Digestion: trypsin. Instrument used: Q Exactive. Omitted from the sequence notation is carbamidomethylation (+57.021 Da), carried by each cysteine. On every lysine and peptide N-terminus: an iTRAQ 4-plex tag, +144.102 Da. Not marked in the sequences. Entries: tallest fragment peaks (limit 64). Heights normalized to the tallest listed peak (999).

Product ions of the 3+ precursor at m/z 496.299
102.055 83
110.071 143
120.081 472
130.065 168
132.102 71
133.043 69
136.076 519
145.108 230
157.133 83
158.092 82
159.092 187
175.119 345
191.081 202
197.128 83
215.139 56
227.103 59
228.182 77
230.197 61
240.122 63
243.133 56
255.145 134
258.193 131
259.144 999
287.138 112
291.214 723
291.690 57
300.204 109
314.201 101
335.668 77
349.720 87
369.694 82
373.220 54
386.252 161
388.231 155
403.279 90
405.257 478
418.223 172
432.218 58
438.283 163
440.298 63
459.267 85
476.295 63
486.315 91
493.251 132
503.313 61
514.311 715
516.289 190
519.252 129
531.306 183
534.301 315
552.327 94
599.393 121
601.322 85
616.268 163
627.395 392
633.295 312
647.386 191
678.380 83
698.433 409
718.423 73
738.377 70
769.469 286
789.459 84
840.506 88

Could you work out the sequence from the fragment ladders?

The precursor has m/z 496.299 and charge 3+, which gives a neutral mass of 1485.875 Da.

Stepping through the y ions from the C-terminus, beginning from water plus a proton (19.018):
y1 291.214: +272.196 = K(+144.10)
y2 405.257: +114.043 = N
y3 534.301: +129.044 = E
y4 647.386: +113.085 = L/I
y5 718.423: +71.037 = A
y6 789.459: +71.036 = A
MH+ minus the last y ion: 697.42 = residues not identified by this step

b series, N-terminal end first, starting from the mass of a proton (1.007):
b1 258.193: +257.186 = L/I with the terminal +144.10
b2 386.252: +128.059 = Q
b3 514.311: +128.059 = Q
b4 627.395: +113.084 = L/I
b5 698.433: +71.038 = A
b6 769.469: +71.036 = A
b7 840.506: +71.037 = A

LQQIAAALENK is the matched peptide, and its calculated mass is 1485.876 Da. Telling L from I takes more than these masses.

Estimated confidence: firm
Identified fragments: 102.06 imm. E | 145.11 intact tag | 215.14 int. LE-CO | 230.20 a1 | 243.13 int. LE | 258.19 b1 | 259.14 y3-NH3++ | 291.21 y1 | 386.25 b2 | 388.23 y2-NH3 | 405.26 y2 | 486.32 a3 | 514.31 b3 | 516.29 y3-H2O | 534.30 y3 | 627.40 b4 | 647.39 y4 | 698.43 b5 | 718.42 y5 | 769.47 b6 | 789.46 y6 | 840.51 b7